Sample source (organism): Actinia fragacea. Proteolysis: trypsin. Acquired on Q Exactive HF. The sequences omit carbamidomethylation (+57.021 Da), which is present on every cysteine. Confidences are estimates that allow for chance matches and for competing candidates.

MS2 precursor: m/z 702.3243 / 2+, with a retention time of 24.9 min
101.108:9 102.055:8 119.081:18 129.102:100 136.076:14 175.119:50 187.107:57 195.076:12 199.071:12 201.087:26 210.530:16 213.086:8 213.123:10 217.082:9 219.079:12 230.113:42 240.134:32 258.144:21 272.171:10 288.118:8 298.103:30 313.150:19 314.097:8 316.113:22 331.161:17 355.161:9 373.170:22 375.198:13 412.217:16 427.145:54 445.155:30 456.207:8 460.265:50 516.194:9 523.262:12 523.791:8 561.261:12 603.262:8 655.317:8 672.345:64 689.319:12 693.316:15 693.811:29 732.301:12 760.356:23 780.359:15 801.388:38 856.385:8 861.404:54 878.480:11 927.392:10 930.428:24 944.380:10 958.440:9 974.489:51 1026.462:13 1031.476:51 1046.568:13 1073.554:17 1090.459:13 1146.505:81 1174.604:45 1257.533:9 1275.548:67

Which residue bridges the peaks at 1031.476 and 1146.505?
A gap of 115.029 fits aspartate (D), residue mass 115.027.

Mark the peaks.
101.108 = a1; 102.055 = imm E; 175.119 = y1; 199.071 = int DT-H2O; 213.086 = int PD; 217.082 = int DT; 240.134 = b2-H2O; 258.144 = b2; 355.161 = b3-H2O; 373.170 = b3; 456.207 = b4-H2O; 460.265 = y3; 603.262 = b5; 655.317 = y5-NH3; 672.345 = y5; 693.316 = precursor-H2O++; 693.811 = precursor-NH3++; 732.301 = b6; 801.388 = y6; 930.428 = y7; 944.380 = b8; 1031.476 = y8; 1146.505 = y9; 1257.533 = y10-H2O; 1275.548 = y10

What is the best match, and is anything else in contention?
KEDTEEPDWVR [99%]
Apparently also in the isolation window: TQTVLTAQADAER [z=2] - 230.113 = b2; 331.161 = b3; 375.198 = y3; 561.261 = y5; 689.319 = y6; 760.356 = y7; 861.404 = y8; 974.489 = y9; 1073.554 = y10; 1174.604 = y11